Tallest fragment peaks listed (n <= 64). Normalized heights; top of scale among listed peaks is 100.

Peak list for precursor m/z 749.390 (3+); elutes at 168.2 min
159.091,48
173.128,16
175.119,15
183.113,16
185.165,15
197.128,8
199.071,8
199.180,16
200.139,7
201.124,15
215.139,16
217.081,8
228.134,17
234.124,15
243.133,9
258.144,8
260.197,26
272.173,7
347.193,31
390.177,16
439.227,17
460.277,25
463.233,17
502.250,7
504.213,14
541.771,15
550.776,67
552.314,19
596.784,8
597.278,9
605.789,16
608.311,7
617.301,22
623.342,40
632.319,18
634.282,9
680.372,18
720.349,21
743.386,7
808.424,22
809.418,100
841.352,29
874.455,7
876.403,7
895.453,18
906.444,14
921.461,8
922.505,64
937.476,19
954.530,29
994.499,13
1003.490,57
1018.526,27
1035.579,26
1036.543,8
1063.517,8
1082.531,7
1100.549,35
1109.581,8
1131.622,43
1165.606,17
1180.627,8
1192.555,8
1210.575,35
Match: LSTHLQQEGSELLWYLAEK selected as M+1
Confidence: 90%
Close rivals: none found
PTMs: none; Taxon: Homo sapiens; Stretches of unproven order: L1-S2, T3-H4, S10-E11, A17-K19
Explained peaks: y3+ at 347.193, y4+ at 460.277, y5+ at 623.342, y6+ at 809.418, y7+ at 922.505, y8+ at 1035.579, b2+ at 201.124, b4+ at 439.227, b5+ at 552.314, b6+ at 680.372, b7+ at 808.424, b8+ at 937.476, b9+ at 994.499, b11+ at 1210.575, b11++ at 605.789, y2-H2O+ at 258.144, y15-NH3++ at 895.453, b2-H2O+ at 183.113, b10-H2O+ at 1063.517, b11-H2O+ at 1192.555, b11-H2O++ at 596.784, b11-NH3++ at 597.278, a2+ at 173.128, prec-NH3+++ at 743.386, int SE-H2O at 199.071, int EL-CO at 215.139, int SE at 217.081, int EL at 243.133, int LWY at 463.233, imm W at 159.091

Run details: Species: Homo sapiens. Sample details: material: cultured cells; medium: RPMI 1640 with 10% fetal calf serum. Cleavage enzyme: trypsin. The fragmentation method was HCD.